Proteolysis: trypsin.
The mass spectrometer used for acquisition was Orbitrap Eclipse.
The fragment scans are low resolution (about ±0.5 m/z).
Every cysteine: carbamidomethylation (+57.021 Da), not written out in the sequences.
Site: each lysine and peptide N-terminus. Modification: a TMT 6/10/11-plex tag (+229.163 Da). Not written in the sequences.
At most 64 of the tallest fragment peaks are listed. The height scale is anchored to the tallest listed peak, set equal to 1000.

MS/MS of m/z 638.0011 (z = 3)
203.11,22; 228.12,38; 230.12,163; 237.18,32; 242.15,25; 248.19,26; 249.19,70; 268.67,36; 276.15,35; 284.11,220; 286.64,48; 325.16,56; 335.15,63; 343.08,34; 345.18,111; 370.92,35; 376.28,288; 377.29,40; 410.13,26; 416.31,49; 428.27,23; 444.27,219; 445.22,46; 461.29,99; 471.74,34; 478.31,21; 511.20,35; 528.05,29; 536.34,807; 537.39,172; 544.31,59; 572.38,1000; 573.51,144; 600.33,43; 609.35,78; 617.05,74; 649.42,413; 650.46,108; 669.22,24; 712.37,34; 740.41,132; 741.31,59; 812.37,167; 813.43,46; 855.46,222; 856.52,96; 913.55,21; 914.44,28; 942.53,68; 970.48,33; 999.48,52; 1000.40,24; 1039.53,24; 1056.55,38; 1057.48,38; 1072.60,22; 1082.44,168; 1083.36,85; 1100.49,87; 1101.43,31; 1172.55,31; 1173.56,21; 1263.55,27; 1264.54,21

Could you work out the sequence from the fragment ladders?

The precursor, m/z 638.0011 with charge state 3+, has neutral mass 1910.981 Da.

y-ion series, C-terminus onward, starting at 19.018 (water plus a proton):
y1 376.28: +357.26 = K(+229.16)
y2 536.34: +160.06 = C(+57.02)
y3 649.42: +113.08 = L/I
y4 812.37: +162.95 = Y
y5 913.55: +101.18 = T
y6 970.48: +56.93 = G
y7 1057.48: +87.00 = S
y8 1172.55: +115.07 = D
From the last y ion to the whole peptide (MH+): 739.44 = an unassigned stretch

b ladder (N-terminus first), start = proton (1.007):
b1 345.18: +344.17 = D with the terminal +229.16
b2 444.27: +99.09 = V
b3 572.38: +128.11 = Q
b5 740.41: +168.03 = a gap that could be A + P
b6 855.46: +115.05 = D
b7 942.53: +87.07 = S
b8 999.48: +56.95 = G
b9 1100.49: +101.01 = T
b10 1263.55: +163.06 = Y
Delta (MH+ - H2O - last b): 630.43 = an unassigned stretch

That gives DVQ<168.03>DSGTYLCK; these steps do not settle the rest. I and L are not distinguished.

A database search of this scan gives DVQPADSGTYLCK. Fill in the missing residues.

168.03: PA, 168.090 by calculation
Its calculated mass is 1910.981 Da, and the precursor gives 1910.981.

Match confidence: 99%
Peak annotations: 268.67 = y2++, 325.16 = y3++, 345.18 = b1, 376.28 = y1, 377.29 = y1 iso1, 416.31 = a2, 428.27 = b6++, 444.27 = b2, 445.22 = b2 iso1, 471.74 = b7++, 536.34 = y2, 537.39 = y2 iso1, 544.31 = a3, 572.38 = b3, 573.51 = b3 iso1, 649.42 = y3, 650.46 = y3 iso1, 740.41 = b5, 741.31 = b5 iso1, 812.37 = y4, 813.43 = y4 iso1, 855.46 = b6, 856.52 = b6 iso1, 913.55 = y5, 942.53 = b7, 970.48 = y6, 999.48 = b8, 1000.40 = b8 iso1, 1039.53 = y7-H2O, 1057.48 = y7, 1082.44 = b9-H2O, 1083.36 = b9-H2O iso1, 1100.49 = b9, 1101.43 = b9 iso1, 1172.55 = y8, 1173.56 = y8 iso1, 1263.55 = b10, 1264.54 = b10 iso1